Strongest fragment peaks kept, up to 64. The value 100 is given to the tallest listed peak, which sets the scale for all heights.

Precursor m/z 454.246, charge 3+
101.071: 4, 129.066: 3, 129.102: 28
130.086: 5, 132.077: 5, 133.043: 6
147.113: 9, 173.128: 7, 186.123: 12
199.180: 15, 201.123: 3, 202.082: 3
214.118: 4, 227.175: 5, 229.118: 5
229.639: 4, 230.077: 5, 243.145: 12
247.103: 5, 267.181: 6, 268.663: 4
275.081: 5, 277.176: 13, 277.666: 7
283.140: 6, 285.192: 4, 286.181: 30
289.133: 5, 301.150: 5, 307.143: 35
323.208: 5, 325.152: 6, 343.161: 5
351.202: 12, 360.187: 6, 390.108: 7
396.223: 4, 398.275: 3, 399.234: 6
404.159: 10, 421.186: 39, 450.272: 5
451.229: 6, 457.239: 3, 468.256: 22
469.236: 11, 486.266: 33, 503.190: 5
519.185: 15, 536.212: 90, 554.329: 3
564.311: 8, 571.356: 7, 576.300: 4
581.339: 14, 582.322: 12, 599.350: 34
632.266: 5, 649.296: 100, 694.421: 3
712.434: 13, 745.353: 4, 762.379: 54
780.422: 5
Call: GKVNSIIIDNC[Carbamidomethyl]K (near certain)
Monoisotopic mass: 1359.7180 Da
Explained intensity: 81%
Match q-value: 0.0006
Species: Homo sapiens
Observed mass: 1359.716 Da
Residues the ladder does not order: G1-K2
What each peak is:
147.113,y1
307.143,y2
421.186,y3
536.212,y4
649.296,y5
325.152,y5++
762.379,y6
186.123,b2
285.192,b3
399.234,b4
486.266,b5
599.350,b6
712.434,b7
129.102,y1-H2O
130.086,y1-NH3
289.133,y2-H2O
404.159,y3-NH3
519.185,y4-NH3
632.266,y5-NH3
745.353,y6-NH3
267.181,b3-H2O
468.256,b5-H2O
469.236,b5-NH3
581.339,b6-H2O
582.322,b6-NH3
694.421,b7-H2O
571.356,a6
173.128,internal-SI-CO
199.180,internal-II-CO
201.123,internal-SI
202.082,internal-NS
214.118,internal-VN
227.175,internal-II
229.118,internal-ID
230.077,internal-DN
275.081,internal-NC[Carbamidomethyl]
283.140,internal-VNS-H2O
301.150,internal-VNS
343.161,internal-IDN
390.108,internal-DNC[Carbamidomethyl]
503.190,internal-IDNC[Carbamidomethyl]
133.043,imm. C(cam)

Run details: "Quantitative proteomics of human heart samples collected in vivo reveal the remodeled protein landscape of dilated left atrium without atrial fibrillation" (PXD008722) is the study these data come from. Species of origin: Homo sapiens. Sample conditions: material: right atrium biopsy; clinical group: mitral valve regurgitation; fraction: 9. Protein cleavage by trypsin. Run on Q Exactive, fragmented with HCD.